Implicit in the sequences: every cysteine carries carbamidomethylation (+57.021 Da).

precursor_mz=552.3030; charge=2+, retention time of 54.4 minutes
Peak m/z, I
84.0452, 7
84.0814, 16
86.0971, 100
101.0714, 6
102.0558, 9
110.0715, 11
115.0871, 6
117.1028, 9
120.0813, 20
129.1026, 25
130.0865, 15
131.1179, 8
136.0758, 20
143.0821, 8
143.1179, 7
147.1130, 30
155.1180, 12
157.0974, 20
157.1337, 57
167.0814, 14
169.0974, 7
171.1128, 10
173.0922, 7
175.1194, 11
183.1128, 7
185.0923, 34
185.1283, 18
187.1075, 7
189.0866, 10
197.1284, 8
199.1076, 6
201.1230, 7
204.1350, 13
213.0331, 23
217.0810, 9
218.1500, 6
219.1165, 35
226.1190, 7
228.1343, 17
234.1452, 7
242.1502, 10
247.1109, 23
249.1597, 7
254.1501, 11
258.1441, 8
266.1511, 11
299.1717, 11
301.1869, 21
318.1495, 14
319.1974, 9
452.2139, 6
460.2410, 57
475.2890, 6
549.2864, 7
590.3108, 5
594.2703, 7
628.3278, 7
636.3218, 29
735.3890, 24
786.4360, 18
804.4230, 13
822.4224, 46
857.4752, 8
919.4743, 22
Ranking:
1. ALPSVSTETAK: 0.99
Precursor mass error: +4.0 ppm
Cleavages seen: 8 of 10
Source protein: ZZ-type domain-containing protein (sqst-1, Q22436)
Residues: 100-110
Species: Caenorhabditis elegans
Measured neutral mass: 1102.591 Da
Assignments: [(86.0971, "L/I immonium"), (460.2410, "y(9)++"), (157.1337, "a(2)"), (822.4224, "y(8)"), (185.0923, "PS internal"), (147.1130, "y(1)"), (636.3218, "y(6)"), (129.1026, "y(1)-H2O"), (735.3890, "y(7)"), (919.4743, "y(9)"), (301.1869, "y(3)-H2O"), (157.0974, "PS-CO internal"), (185.1283, "b(2)"), (84.0814, "K-NH3 immonium"), (130.0865, "y(1)-NH3"), (167.0814, "PS-H2O internal"), (189.0866, "ST internal"), (102.0558, "E immonium"), (319.1974, "y(3)"), (201.1230, "y(2)-NH3"), (187.1075, "SV internal"), (169.0974, "SV-H2O internal"), (84.0452, "E-H2O immonium"), (549.2864, "y(5)"), (173.0922, "TA internal"), (218.1500, "y(2)")]

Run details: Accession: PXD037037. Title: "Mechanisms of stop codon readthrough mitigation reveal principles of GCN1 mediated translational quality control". Species listed for the study: Caenorhabditis elegans and Homo sapiens. The digest was prepared with trypsin. These are HCD spectra acquired on Q Exactive HF.